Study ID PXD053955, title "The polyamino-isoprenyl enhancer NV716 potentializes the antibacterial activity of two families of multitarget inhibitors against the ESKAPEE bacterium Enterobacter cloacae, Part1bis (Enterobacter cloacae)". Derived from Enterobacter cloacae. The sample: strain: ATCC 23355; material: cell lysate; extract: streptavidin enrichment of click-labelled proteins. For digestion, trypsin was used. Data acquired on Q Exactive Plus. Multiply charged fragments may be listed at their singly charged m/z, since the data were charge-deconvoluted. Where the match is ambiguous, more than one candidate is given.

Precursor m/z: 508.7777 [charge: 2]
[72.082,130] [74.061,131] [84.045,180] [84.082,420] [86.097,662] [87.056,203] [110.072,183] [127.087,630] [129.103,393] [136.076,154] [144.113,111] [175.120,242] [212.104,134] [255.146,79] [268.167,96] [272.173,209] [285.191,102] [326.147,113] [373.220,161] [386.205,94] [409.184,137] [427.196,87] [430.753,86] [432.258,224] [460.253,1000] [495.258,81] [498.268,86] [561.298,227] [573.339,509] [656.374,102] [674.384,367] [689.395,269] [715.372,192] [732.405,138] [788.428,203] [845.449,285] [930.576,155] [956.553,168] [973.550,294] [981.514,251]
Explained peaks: 74.06 -> imm(T), 86.10 -> imm(L/I), 87.06 -> imm(N), 144.11 -> a1, 175.12 -> y1, 212.10 -> b2-NH3, 255.15 -> y2-NH3, 272.17 -> y2, 326.15 -> b3-NH3, 373.22 -> y3, 386.21 -> y7-NH3^2, 427.20 -> b4-NH3, 460.25 -> y4, 573.34 -> y5, 656.37 -> y6-H2O, 674.38 -> y6, 788.43 -> y7, 845.45 -> y8
Candidates, best first: {"K[+43.0058]GNTISTPR": "moderate, 65%", "[+43.0058]-KGNTISTPR": "very low, 25%"}
Measured neutral mass: 1015.541 Da